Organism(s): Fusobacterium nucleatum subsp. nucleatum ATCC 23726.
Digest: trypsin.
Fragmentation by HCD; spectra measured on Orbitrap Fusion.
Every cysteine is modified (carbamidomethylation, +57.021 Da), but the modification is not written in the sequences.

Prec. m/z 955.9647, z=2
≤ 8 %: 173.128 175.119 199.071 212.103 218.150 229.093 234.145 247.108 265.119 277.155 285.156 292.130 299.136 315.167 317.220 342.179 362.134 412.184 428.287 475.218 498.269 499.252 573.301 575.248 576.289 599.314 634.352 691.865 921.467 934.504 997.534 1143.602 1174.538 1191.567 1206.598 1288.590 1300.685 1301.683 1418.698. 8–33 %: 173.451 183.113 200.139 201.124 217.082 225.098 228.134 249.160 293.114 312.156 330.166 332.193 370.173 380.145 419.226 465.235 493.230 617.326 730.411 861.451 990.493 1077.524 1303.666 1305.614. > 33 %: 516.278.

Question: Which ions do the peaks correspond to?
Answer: 173.13: a2+, 183.11: b2-H2O+, 199.07: int SE-H2O, 200.14: y2-H2O+, 201.12: b2+, 217.08: int SE, 218.15: y2+, 228.13: int IN, 229.09: int NN, 249.16: int YI-CO, 265.12: int EY-CO, 277.16: int YI, 293.11: int EY, 299.14: int PSN, 312.16: b3-H2O+, 315.17: y3-NH3+, 330.17: b3+, 332.19: y3+, 342.18: int INN, 362.13: int SEY-H2O, 370.17: int PSNA, 380.15: int SEY, 419.23: y4+, 465.24: a4+, 475.22: b4-H2O+, 493.23: b4+, 498.27: y5-H2O+, 499.25: y5-NH3+, 516.28: y5+, 599.31: y6-H2O+, 617.33: y6+, 730.41: y7+, 861.45: y8+, 990.49: y9+, 1077.52: y10+, 1174.54: y11-NH3+, 1191.57: y11+, 1288.59: y12-NH3+, 1305.61: y12+, 1418.70: y13+

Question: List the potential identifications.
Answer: LSEYINNSEMLTPSNAK
Assignment confidence: near certain

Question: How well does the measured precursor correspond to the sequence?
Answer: The mass error is +3.0 ppm, as the calculated m/z is 955.9618.

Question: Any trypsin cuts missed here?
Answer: No site was missed.

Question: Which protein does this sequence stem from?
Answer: Choline/ethanolamine kinase (HMPREF0397_0551, D5RBG6), residues 326 to 342.